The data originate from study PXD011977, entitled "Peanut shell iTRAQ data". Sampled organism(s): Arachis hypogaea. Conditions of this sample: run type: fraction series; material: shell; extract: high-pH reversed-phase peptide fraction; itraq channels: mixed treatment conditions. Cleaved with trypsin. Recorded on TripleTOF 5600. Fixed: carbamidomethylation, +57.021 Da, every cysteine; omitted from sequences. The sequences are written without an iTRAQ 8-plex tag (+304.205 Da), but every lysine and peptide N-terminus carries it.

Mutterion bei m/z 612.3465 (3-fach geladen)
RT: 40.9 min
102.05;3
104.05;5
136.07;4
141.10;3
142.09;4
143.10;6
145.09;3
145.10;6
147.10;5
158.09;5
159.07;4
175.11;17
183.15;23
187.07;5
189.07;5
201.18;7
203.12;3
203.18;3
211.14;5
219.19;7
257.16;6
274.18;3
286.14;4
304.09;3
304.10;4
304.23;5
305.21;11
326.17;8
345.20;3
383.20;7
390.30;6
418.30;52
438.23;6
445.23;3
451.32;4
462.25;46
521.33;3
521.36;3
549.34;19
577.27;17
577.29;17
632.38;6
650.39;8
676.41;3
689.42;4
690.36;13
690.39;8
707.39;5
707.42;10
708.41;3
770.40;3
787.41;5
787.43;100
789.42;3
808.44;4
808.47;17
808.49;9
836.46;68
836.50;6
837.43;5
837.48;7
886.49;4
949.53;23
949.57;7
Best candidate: LMTGELVPIDGMVR [0.99]
Elemental formula: C73[13C]7H139N20[15N]O23S2
Monoisotopic mass: 1833.9999 Da
Mass error: +9.7 ppm
Source protein: ABC transporter domain-containing protein (Ahy_A08g039361, A0A445BWK1)
Order not shown by the fragments: G4-E5, V13-R14
Peak identities: b5 at 836.46 | b1 at 418.30 | y4 at 462.25 | b6 at 949.53 | b2 at 549.34 | y5 at 577.27 | y6 at 690.36 | cleaved tag at 305.21 | b3 at 650.39 | internal PID at 326.17 | internal PIDG at 383.20 | y2-NH3 at 257.16 | a1 at 390.30 | b3-H2O at 632.38 | internal PI at 211.14 | y7 at 787.41 | internal IDG at 286.14 | y8 at 886.49 | a2 at 521.33 | y3^2 at 203.12 | y7-NH3 at 770.40 | y2 at 274.18 | y4-NH3 at 445.23